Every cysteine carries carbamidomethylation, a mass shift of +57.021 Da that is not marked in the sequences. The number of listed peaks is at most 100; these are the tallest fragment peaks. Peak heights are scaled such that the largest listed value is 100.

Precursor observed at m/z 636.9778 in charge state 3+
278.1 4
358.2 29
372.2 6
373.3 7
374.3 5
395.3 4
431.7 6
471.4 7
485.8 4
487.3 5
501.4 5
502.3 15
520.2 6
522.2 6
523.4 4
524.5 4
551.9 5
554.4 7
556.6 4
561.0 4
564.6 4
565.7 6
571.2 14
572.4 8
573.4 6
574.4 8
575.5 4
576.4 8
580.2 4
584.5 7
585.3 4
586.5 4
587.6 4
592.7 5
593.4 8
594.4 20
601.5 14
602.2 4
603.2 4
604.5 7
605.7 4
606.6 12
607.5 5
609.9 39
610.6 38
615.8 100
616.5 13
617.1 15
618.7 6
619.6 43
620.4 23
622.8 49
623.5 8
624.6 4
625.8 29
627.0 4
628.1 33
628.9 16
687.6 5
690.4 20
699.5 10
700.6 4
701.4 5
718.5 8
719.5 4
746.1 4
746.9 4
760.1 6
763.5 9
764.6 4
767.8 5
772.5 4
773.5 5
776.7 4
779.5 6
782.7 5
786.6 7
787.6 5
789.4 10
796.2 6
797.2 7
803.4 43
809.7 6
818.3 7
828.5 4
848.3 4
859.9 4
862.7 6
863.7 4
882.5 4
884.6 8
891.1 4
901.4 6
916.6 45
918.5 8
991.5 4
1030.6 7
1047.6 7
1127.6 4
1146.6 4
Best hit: (+43.01)-RQENFAEEVM(+15.99)NQVKK 65% or another sequence or form 35%
Precursor neutral mass: 1907.912 Da
Ion assignments: 690.4 = a5 | 502.3 = y4 | 571.2 = b4 | 616.5 = y5 | 789.4 = b6 | 763.5 = y6 | 718.5 = b5 or y12-NH3^2 | 764.6 = y6 13C | 1146.6 = b9 | 991.5 = y8

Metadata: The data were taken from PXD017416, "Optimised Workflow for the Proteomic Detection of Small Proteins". The sample was obtained from Bacillus subtilis subsp. subtilis str. 168. Sample conditions: strain: 168 trp+; material: cells; extract: Lys-C digest; method: LTQ Orbitrap Elite, CID. These are CID spectra. Fragments were measured at unit resolution, so match them within 0.5 m/z.